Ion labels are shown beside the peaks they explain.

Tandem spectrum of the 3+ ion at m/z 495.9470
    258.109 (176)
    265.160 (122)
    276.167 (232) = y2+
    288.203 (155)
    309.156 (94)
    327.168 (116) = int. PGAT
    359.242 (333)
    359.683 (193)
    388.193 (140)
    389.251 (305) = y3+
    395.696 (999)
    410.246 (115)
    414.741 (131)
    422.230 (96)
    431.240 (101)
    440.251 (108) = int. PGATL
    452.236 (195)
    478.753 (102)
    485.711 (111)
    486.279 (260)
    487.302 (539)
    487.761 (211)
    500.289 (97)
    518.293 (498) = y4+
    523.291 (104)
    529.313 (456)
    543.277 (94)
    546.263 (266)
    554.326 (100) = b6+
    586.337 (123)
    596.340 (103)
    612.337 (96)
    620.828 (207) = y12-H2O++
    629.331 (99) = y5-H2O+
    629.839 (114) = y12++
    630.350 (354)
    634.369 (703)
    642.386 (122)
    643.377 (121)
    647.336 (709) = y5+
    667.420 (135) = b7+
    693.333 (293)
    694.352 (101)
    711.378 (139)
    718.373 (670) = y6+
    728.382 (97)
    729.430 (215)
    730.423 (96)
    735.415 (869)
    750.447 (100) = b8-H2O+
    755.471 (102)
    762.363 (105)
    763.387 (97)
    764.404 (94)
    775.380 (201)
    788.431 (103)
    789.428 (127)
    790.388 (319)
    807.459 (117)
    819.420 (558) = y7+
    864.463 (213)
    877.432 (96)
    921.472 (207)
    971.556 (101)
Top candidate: VKPGATLTAEELTR
Confidence: 99%
Runners-up: n/a
Modifications: none
Theoretical neutral mass: 1484.8199 Da
Precursor error: -0.5 ppm
Explained intensity: 28%
Cleavages seen: 8 of 13
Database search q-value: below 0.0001
Protein's organism: Myxococcus xanthus
Measured neutral mass: 1484.819 Da
Looks chimeric with: AGETFQALR (2+), giving b3+ 258.109, y2+ 288.203, y3+ 359.242, y4+ 487.302, y5+ 634.369, y6+ 735.415, y7+ 864.463

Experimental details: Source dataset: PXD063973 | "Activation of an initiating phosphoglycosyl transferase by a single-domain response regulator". Species: Myxococcus xanthus DK 1622. Recorded for this sample: strain: DK1622 background; material: cells. Protease used: trypsin. Setup: Orbitrap Exploris 480, HCD.